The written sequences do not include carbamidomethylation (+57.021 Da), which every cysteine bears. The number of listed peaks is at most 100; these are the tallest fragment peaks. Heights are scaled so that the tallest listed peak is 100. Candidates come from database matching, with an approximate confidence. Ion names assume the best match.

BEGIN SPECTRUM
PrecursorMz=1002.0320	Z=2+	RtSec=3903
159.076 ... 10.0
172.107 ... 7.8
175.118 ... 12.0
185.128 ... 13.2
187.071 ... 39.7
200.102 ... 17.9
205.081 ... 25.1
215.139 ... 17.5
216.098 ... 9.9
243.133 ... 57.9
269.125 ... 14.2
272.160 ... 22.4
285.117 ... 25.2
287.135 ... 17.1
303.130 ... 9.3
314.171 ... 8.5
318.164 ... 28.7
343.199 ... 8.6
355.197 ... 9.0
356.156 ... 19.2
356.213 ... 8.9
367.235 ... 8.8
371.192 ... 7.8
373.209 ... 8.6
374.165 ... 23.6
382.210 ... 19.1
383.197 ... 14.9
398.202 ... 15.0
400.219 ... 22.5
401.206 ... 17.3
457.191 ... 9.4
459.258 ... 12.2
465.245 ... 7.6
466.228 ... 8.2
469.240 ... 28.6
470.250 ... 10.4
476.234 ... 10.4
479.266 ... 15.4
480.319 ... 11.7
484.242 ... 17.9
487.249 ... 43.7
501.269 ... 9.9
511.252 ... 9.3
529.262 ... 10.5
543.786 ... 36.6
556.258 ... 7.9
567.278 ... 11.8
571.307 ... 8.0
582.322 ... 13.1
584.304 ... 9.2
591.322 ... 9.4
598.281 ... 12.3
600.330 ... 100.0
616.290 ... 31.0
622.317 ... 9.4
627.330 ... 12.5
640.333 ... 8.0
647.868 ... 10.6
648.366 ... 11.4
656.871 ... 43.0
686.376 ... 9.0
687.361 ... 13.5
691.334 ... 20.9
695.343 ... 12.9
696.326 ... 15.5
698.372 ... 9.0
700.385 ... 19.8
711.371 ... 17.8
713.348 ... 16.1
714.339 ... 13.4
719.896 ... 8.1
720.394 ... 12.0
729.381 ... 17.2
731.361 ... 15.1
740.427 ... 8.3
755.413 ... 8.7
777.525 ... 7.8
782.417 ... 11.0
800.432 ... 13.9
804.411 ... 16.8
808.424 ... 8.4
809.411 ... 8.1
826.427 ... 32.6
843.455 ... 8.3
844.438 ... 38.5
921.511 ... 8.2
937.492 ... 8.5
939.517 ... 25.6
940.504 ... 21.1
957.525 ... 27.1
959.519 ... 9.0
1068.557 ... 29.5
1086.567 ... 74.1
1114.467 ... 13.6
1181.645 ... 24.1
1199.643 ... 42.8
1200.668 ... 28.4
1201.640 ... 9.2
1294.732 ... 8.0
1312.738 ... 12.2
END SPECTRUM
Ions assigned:
172.107 → a2
187.071 → y2-H2O
200.102 → b2
205.081 → y2
216.098 → int SGA
269.125 → b3-H2O
272.160 → int ASI
287.135 → b3
303.130 → int SGAS
314.171 → int ALE
318.164 → y3
343.199 → int ASAL
371.192 → y4-H2O
373.209 → int ASIT
382.210 → b4-H2O
383.197 → b4-NH3
400.219 → b4
401.206 → int SALE
476.234 → y5
484.242 → b5-NH3
501.269 → b5
529.262 → y6-H2O
584.304 → b6-H2O
691.334 → y8
713.348 → b7-H2O
714.339 → b7-NH3
731.361 → b7
804.411 → y9
826.427 → b8-H2O
844.438 → b8
939.517 → b9-H2O
940.504 → b9-NH3
957.525 → b9
1068.557 → b10-H2O
1086.567 → b10
1181.645 → b11-H2O
1199.643 → b11
1294.732 → b12-H2O
1312.738 → b12
Assignment: QASITTELIEIISGASALEG, almost certain, 99%
Formula: C86H147N21O33; Backbone bonds with an ion: 13 of 19; Observed mass: 2002.049 Da; Residues the ladder does not order: Q1-A2, T6-E7, S13-A15, S16-A17, E19-G20

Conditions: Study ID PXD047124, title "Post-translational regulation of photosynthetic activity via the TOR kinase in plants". Sampled organism(s): Nicotiana benthamiana. The sample: material: leaf; treatment: biotin labelling; time: 30 min; extract: streptavidin enrichment of biotinylated proteins. Protease used: trypsin. The mass spectrometer used was Q Exactive, with HCD as the fragmentation method.